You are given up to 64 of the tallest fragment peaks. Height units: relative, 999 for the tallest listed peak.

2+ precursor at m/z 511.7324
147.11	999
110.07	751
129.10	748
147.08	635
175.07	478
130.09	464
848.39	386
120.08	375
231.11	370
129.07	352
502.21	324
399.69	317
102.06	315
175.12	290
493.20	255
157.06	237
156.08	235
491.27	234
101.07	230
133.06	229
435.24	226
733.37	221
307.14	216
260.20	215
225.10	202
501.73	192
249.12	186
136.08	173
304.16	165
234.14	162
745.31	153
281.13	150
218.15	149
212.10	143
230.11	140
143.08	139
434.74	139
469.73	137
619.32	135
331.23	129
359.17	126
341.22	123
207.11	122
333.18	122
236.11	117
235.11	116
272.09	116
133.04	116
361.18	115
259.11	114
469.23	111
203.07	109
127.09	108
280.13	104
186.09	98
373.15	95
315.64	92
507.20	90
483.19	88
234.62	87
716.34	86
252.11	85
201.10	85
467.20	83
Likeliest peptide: SSDNQC[Carbamidomethyl]AIK
Posterior probability: 0.99
PTMs: carbamidomethylation on C6
Elemental formula: C39H67N13O17S
Monoisotopic mass: 1021.4499 Da
Matched intensity: 38%
Cleavages seen: 7 of 8
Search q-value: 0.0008
Precursor neutral mass: 1021.450 Da
Fragment assignments:
101.07  imm(Q)
129.10  y1-H2O+
130.09  y1-NH3+
133.04  imm(C(cam))
147.08  a2+
147.11  y1+
157.06  b2-H2O+
175.07  b2+
260.20  y2+
272.09  b3-H2O+
331.23  y3+
491.27  y4+
619.32  y5+
716.34  y6-NH3+
733.37  y6+
848.39  y7+

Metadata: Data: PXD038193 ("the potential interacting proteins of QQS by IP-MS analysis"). The sample material stems from Arabidopsis thaliana. Digestion enzyme: trypsin. MS2 spectra: HCD, acquired on LTQ.